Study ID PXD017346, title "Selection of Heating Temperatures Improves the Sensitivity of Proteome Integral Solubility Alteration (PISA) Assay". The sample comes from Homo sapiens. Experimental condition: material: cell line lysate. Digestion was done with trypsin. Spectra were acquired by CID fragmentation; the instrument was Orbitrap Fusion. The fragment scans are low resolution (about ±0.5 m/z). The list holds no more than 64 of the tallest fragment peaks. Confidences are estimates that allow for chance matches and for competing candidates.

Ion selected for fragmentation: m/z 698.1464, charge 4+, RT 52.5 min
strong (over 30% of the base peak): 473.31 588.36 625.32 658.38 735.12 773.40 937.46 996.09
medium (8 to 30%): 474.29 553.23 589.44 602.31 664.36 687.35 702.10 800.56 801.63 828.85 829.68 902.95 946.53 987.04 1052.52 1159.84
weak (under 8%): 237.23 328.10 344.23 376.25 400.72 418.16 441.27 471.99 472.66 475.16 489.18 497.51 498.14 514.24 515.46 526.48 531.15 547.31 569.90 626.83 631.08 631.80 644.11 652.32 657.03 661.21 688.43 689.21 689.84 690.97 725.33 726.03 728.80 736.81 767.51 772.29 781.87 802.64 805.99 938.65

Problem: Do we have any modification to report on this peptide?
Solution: Yes. Modification entry: a TMT 6/10/11-plex tag on the N-terminus and a TMT 6/10/11-plex tag on K21.

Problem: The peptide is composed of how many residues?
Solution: Number of residues: 21.

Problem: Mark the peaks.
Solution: 376.25 y1 | 473.31 y2 | 237.23 y2²⁺ | 588.36 y3 | 687.35 y4 | 800.56 y5 | 400.72 y5²⁺ | 767.51 b5 | 526.48 b8²⁺ | 569.90 b9²⁺ | 690.97 b11²⁺ | 772.29 b12²⁺ | 828.85 b13²⁺ | 902.95 b14²⁺ | 937.46 b15-H2O²⁺ or b15-NH3²⁺ | 1052.52 b17²⁺ or y17-H2O²⁺ | 474.29 y2+i | 589.44 y3+i | 688.43 y4+i | 801.63 y5+i

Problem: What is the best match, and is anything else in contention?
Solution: (tmt)-TTHVVNLGSNQYLFSVIVDPK(tmt) (99%)

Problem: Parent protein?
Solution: NudC domain-containing protein 1 (NUDCD1, Q96RS6), residues 430 to 450.

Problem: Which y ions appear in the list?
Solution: y1, y2, y3, y4 and y5.

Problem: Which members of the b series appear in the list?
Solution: b5, b8, b9, b11, b12, b13 and b14.